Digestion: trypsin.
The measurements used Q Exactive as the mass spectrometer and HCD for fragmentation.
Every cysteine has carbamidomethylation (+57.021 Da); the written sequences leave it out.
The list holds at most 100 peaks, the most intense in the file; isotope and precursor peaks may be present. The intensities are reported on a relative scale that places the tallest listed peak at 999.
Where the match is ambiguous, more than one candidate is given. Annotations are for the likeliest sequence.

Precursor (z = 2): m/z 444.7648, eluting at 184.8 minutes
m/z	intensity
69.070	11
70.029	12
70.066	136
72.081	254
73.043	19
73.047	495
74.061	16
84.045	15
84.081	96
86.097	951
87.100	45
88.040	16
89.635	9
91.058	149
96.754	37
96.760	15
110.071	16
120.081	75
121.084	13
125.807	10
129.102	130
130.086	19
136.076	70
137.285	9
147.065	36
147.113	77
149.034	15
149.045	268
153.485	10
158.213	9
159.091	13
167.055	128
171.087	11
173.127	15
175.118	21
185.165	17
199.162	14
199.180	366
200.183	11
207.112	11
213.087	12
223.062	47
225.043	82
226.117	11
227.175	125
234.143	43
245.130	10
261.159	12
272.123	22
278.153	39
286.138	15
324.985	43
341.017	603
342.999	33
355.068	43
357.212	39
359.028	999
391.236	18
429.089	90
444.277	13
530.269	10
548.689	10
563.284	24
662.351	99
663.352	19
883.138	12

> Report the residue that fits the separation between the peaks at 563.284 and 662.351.
The spacing comes out at 99.067. That corresponds to valine (V), residue mass 99.068.

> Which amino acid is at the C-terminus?
Lysine, i.e. K.

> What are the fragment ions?
y1+ = 147.113, y2+ = 278.153, y3+ = 391.236, y5+ = 563.284, y6+ = 662.351, b2+ = 227.175, y1-H2O+ = 129.102, y1-NH3+ = 130.086, a2+ = 199.180, internal VGD = 272.123, internal GDI = 286.138, imm(V) = 72.081, imm(K-NH3) = 84.081, imm(L/I) = 86.097, imm(D) = 88.040, imm(L/I) M+1 = 87.100, a2+ M+1 = 200.183, y6+ M+1 = 663.352

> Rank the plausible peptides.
{"LLVGDIMK": "98%"}

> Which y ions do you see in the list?
y1, y2, y3, y5 and y6.

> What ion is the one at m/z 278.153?
Peak at m/z 278.153, assigned y2+: the last 2 residues (MK), charge 1+.

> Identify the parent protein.
V-type proton ATPase subunit D (TRIADDRAFT_63587, B3RJZ5, Trichoplax adhaerens), residues 56 to 63.